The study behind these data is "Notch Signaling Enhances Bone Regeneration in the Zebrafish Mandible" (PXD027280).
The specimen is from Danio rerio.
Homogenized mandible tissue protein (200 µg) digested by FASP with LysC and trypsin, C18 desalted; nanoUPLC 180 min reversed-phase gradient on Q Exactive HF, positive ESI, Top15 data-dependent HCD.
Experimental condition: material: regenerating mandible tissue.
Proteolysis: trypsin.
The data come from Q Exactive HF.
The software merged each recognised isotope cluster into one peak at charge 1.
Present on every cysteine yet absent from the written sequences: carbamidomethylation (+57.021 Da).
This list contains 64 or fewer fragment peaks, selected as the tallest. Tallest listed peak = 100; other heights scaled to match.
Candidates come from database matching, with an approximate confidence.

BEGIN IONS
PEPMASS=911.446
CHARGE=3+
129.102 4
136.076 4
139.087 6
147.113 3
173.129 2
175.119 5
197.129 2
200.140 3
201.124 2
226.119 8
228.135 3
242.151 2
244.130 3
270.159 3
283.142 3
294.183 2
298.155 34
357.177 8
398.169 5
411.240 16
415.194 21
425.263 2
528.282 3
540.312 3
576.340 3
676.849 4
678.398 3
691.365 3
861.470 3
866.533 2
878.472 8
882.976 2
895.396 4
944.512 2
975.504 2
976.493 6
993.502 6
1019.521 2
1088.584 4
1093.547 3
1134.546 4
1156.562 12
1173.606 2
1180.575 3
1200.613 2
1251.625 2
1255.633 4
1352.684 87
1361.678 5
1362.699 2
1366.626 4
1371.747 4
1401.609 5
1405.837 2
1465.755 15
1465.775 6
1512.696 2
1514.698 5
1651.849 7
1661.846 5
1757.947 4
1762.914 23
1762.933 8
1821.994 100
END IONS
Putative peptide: FCATVNPYKWLPVYDAEVVAAYR
How sure: strong, 90%
Chemical formula: C129H186N30O34S
Bond coverage: 9 of 22
Neutral mass: 2731.316 Da
Stretches of unproven order: F1-K9, A16-E17, V18-Y22
Peak annotations: 136.076 Imm-Y; 175.119 y1; 242.151 int. VAA; 676.849 y12(2+); 678.398 y6; 878.472 y8; 975.504 y9-H2O; 993.502 y9; 1156.562 y10; 1255.633 y11; 1352.684 y12; 1465.775 y13; 1651.849 y14; 1762.914 y15-NH3